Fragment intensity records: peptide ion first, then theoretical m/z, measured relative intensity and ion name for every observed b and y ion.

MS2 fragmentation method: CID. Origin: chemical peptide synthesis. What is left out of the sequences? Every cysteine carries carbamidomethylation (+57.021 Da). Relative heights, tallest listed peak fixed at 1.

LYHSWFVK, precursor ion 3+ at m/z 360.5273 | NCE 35
147.1128: 0.04 "y(1)"
246.1812: 0.05 "y(2)"
333.6841: 0.05 "y(5)++"
344.1661: 0.09 "b(5)++"
393.2496: 0.17 "y(3)"
402.2136: 0.12 "y(6)++"
414.2136: 0.05 "b(3)"
417.7003: 0.02 "b(6)++"
467.2345: 0.02 "b(7)++"
483.7452: 1.00 "y(7)++"
501.2456: 0.12 "b(4)"
579.3289: 0.02 "y(4)"
666.3610: 0.07 "y(5)"
834.3933: 0.02 "b(6)"

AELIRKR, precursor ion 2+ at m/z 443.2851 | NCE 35
175.1190: 0.52 "y(1)"
201.0870: 0.16 "b(2)"
286.7032: 0.06 "y(4)++"
303.2139: 0.15 "y(2)"
314.1711: 0.33 "b(3)"
343.2452: 1.00 "y(5)++"
356.2292: 0.05 "b(6)++"
407.7665: 0.09 "y(6)++"
427.2551: 0.14 "b(4)"
459.3150: 0.03 "y(3)"
572.3991: 0.06 "y(4)"
583.3562: 0.10 "b(5)"
685.4832: 0.03 "y(5)"
711.4512: 0.73 "b(6)"

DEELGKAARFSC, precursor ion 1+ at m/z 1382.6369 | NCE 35
640.2872: 0.02 "y(5)"
711.3243: 0.03 "y(6)"
743.3570: 0.02 "b(7)"
814.3941: 0.02 "b(8)"
839.4193: 0.03 "y(7)"
896.4407: 0.04 "y(8)"
970.4952: 0.05 "b(9)"
1009.5248: 0.32 "y(9)"
1117.5636: 0.02 "b(10)"
1138.5674: 0.27 "y(10)"
1204.5957: 0.07 "b(11)"
1267.6100: 1.00 "y(11)"

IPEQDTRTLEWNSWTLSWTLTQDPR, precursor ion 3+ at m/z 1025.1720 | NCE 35
387.1987: 0.05 "y(3)"
468.2453: 0.02 "b(4)"
471.2380: 0.03 "b(8)++"
508.7616: 0.01 "y(8)++"
515.2573: 0.07 "y(4)"
583.2722: 0.08 "b(5)"
592.3013: 0.02 "b(10)++"
616.3049: 0.27 "y(5)"
659.3435: 0.01 "y(11)++"
684.3199: 0.03 "b(6)"
685.3409: 0.06 "b(11)++"
729.3890: 0.25 "y(6)"
742.3624: 0.07 "b(12)++"
752.3832: 0.03 "y(12)++"
785.8784: 0.03 "b(13)++"
795.8992: 0.04 "y(13)++"
830.4366: 0.37 "y(7)"
840.4210: 0.05 "b(7)"
878.9181: 0.07 "b(14)++"
929.4420: 0.21 "b(15)++"
941.4687: 0.07 "b(8)"
945.9603: 0.10 "y(15)++"
985.9839: 0.22 "b(16)++"
1010.4816: 0.10 "y(16)++"
1016.5160: 0.42 "y(8)"
1054.5527: 0.08 "b(9)"
1067.0237: 0.03 "y(17)++"
1103.5480: 0.42 "y(9)"
1117.5475: 0.03 "y(18)++"
1122.5397: 0.10 "b(18)++"
1173.0635: 0.13 "b(19)++"
1183.5953: 0.10 "b(10)"
1195.5980: 0.03 "y(19)++"
1216.6321: 0.18 "y(10)"
1229.6055: 0.20 "b(20)++"
1246.1218: 0.06 "y(20)++"
1280.1294: 0.08 "b(21)++"
1303.6354: 0.03 "y(21)++"
1317.6797: 0.19 "y(11)"
1344.1587: 0.23 "b(22)++"
1367.6647: 0.03 "y(22)++"
1369.6747: 0.07 "b(11)"
1401.6721: 1.00 "b(23)++"
1432.1859: 0.03 "y(23)++"
1450.1985: 0.04 "b(24)++"
1480.7123: 0.01 "y(24)++"
1483.7175: 0.03 "b(12)"
1503.7590: 0.04 "y(12)"
1570.7496: 0.03 "b(13)"
1590.7911: 0.03 "y(13)"
1704.8340: 0.01 "y(14)"
1756.8290: 0.03 "b(14)"
1857.8766: 0.02 "b(15)"
1970.9607: 0.01 "b(16)"

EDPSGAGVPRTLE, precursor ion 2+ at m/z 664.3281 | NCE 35
450.2509: 0.04 "y(9)++"
486.1831: 0.02 "b(5)"
518.2933: 0.01 "y(4)"
542.2933: 0.84 "y(11)++"
557.2202: 0.13 "b(6)"
590.8015: 0.11 "b(12)++"
599.8068: 0.01 "y(12)++"
614.2416: 0.03 "b(7)"
615.3461: 1.00 "y(5)"
713.3101: 0.40 "b(8)"
714.4145: 0.15 "y(6)"
771.4359: 0.30 "y(7)"
842.4730: 0.05 "y(8)"
899.4945: 0.07 "y(9)"
986.5266: 0.02 "y(10)"
1083.5793: 0.03 "y(11)"

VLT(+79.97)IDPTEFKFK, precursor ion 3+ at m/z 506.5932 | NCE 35
213.1598: 0.10 "b(2)"
285.1759: 0.03 "y(4)++"
294.1812: 0.02 "y(2)"
394.1738: 0.12 "b(3)"
400.2211: 0.03 "y(6)++"
422.2762: 0.03 "y(3)"
448.7475: 1.00 "y(7)++"
562.8030: 0.16 "y(9)++"
569.3446: 0.06 "y(4)"
622.2848: 0.22 "b(5)"
653.3099: 0.56 "y(10)++"
686.3334: 0.02 "b(11)++"
698.3872: 0.05 "y(5)"
709.8520: 0.18 "y(11)++"
799.4349: 0.01 "y(6)"
896.4876: 0.03 "y(7)"
1011.5146: 0.01 "y(8)"

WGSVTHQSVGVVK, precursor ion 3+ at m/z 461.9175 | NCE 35
147.1128: 0.06 "y(1)"
173.1284: 0.02 "y(3)++"
201.6392: 0.03 "y(4)++"
244.1080: 0.09 "b(2)"
246.1812: 0.07 "y(2)"
251.1734: 0.04 "y(5)++"
294.6894: 0.01 "y(6)++"
331.1401: 0.05 "b(3)"
334.6612: 0.08 "b(6)++"
345.2496: 0.04 "y(3)"
358.7187: 0.17 "y(7)++"
398.6905: 0.04 "b(7)++"
402.2711: 0.63 "y(4)"
427.2481: 0.15 "y(8)++"
430.2085: 0.10 "b(4)"
442.2065: 0.38 "b(8)++"
477.7720: 0.23 "y(9)++"
491.7407: 0.03 "b(9)++"
501.3395: 0.21 "y(5)"
520.2514: 0.03 "b(10)++"
527.3062: 0.28 "y(10)++"
531.2562: 0.02 "b(5)"
569.7856: 0.09 "b(11)++"
570.8222: 0.81 "y(11)++"
588.3715: 0.33 "y(6)"
599.3329: 1.00 "y(12)++"
619.3198: 0.05 "b(12)++"
668.3151: 0.05 "b(6)"
716.4301: 0.18 "y(7)"
853.4890: 0.02 "y(8)"

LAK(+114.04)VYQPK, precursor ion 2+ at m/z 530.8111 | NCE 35
185.1284: 0.02 "b(2)"
244.1656: 0.29 "y(2)"
268.1474: 0.02 "y(4)++"
345.2027: 0.01 "b(5)++"
372.2242: 0.11 "y(3)"
409.2320: 0.06 "b(6)++"
427.2664: 0.43 "b(3)"
438.7505: 1.00 "y(6)++"
457.7584: 0.03 "b(7)++"
474.2691: 0.58 "y(7)++"
526.3348: 0.06 "b(4)"
535.2875: 0.03 "y(4)"
634.3559: 0.52 "y(5)"
689.3981: 0.11 "b(5)"
817.4567: 0.32 "b(6)"
876.4938: 0.14 "y(6)"
914.5094: 0.03 "b(7)"
947.5309: 0.01 "y(7)"

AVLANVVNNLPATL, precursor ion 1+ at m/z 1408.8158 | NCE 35
568.3453: 0.02 "b(6)"
667.4138: 0.02 "b(7)"
742.4094: 0.03 "y(7)"
781.4567: 0.02 "b(8)"
841.4778: 0.02 "y(8)"
895.4996: 0.08 "b(9)"
1008.5837: 1.00 "b(10)"
1054.5891: 0.01 "y(10)"
1105.6365: 0.03 "b(11)"
1125.6262: 0.01 "y(11)"
1176.6736: 0.04 "b(12)"
1238.7103: 0.02 "y(12)"
1277.7212: 0.21 "b(13)"

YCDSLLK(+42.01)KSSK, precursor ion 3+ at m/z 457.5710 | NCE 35
147.1128: 0.02 "y(1)"
310.1923: 0.02 "y(5)++"
321.1768: 0.04 "y(3)"
324.1013: 0.12 "b(2)"
366.7343: 0.04 "y(6)++"
423.2764: 0.03 "y(7)++"
439.1282: 0.09 "b(3)"
449.2718: 0.05 "y(4)"
466.7924: 0.11 "y(8)++"
524.3058: 1.00 "y(9)++"
526.1602: 0.02 "b(4)"
604.3212: 0.87 "y(10)++"
612.8001: 0.02 "b(10)++"
619.3774: 0.08 "y(5)"
639.2443: 0.03 "b(5)"
732.4614: 0.03 "y(6)"
752.3284: 0.01 "b(6)"

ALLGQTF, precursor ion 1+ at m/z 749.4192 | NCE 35
267.1339: 0.03 "y(2)"
298.2125: 0.08 "b(3)"
355.2340: 0.04 "b(4)"
395.1925: 0.09 "y(3)"
452.2140: 0.07 "y(4)"
483.2926: 0.57 "b(5)"
565.2980: 0.59 "y(5)"
584.3402: 1.00 "b(6)"
678.3821: 0.04 "y(6)"

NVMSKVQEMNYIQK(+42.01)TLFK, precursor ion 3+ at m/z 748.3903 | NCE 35
294.1812: 0.07 "y(2)"
345.1591: 0.02 "b(3)"
403.7422: 0.02 "y(6)++"
407.2653: 0.05 "y(3)"
460.2842: 0.06 "y(7)++"
508.3130: 0.11 "y(4)"
524.2517: 0.02 "b(9)++"
541.8159: 0.03 "y(8)++"
560.2861: 0.04 "b(5)"
581.2732: 0.06 "b(10)++"
598.8373: 0.04 "y(9)++"
659.3545: 0.03 "b(6)"
662.8049: 0.18 "b(11)++"
664.3575: 0.05 "y(10)++"
678.4185: 0.15 "y(5)"
719.3469: 0.14 "b(12)++"
728.8788: 0.03 "y(11)++"
783.3762: 0.06 "b(13)++"
787.4131: 0.04 "b(7)"
792.9081: 0.01 "y(12)++"
806.4771: 0.28 "y(6)"
842.4424: 0.02 "y(13)++"
868.4290: 0.14 "b(14)++"
906.4899: 0.04 "y(14)++"
916.4557: 0.04 "b(8)"
918.9528: 0.06 "b(15)++"
919.5612: 0.29 "y(7)"
950.0059: 0.17 "y(15)++"
975.4948: 0.14 "b(16)++"
1015.5261: 1.00 "y(16)++"
1047.4962: 0.03 "b(9)"
1049.0291: 0.10 "b(17)++"
1065.0603: 0.01 "y(17)++"
1082.6245: 0.05 "y(8)"
1161.5391: 0.03 "b(10)"
1196.6674: 0.04 "y(9)"
1324.6024: 0.03 "b(11)"
1437.6865: 0.01 "b(12)"

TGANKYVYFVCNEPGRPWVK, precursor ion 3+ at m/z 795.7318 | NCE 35
343.2108: 0.02 "y(5)++"
344.1565: 0.10 "b(4)"
367.6952: 0.04 "b(7)++"
371.7216: 0.02 "y(6)++"
420.2480: 0.33 "y(7)++"
432.2605: 0.02 "y(3)"
449.2269: 0.02 "b(8)++"
472.2514: 0.07 "b(5)"
484.7693: 0.04 "y(8)++"
522.7611: 0.06 "b(9)++"
529.3133: 0.22 "y(4)"
541.7907: 0.07 "y(9)++"
572.2953: 0.02 "b(10)++"
621.8060: 0.11 "y(10)++"
635.3148: 0.14 "b(6)"
652.3106: 0.04 "b(11)++"
671.3403: 0.11 "y(11)++"
685.4144: 0.11 "y(5)"
709.3321: 0.17 "b(12)++"
734.3832: 0.23 "b(7)"
742.4359: 0.33 "y(6)"
744.8745: 0.19 "y(12)++"
773.8534: 0.58 "b(13)++"
822.3798: 0.07 "b(14)++"
826.4061: 0.35 "y(13)++"
839.4886: 0.54 "y(7)"
850.8905: 0.02 "b(15)++"
875.9403: 0.36 "y(14)++"
897.4465: 0.19 "b(8)"
928.9410: 0.19 "b(16)++"
957.4720: 1.00 "y(15)++"
968.5312: 0.11 "y(8)"
977.4674: 0.10 "b(17)++"
1021.5195: 0.17 "y(16)++"
1044.5149: 0.17 "b(9)"
1070.5071: 0.11 "b(18)++"
1078.5409: 0.11 "y(17)++"
1082.5741: 0.09 "y(9)"
1114.0594: 0.05 "y(18)++"
1120.0413: 0.17 "b(19)++"
1142.5702: 0.06 "y(19)++"
1143.5834: 0.17 "b(10)"
1242.6049: 0.17 "y(10)"
1303.6140: 0.02 "b(11)"
1341.6732: 0.02 "y(11)"
1417.6569: 0.02 "b(12)"
1546.6995: 0.09 "b(13)"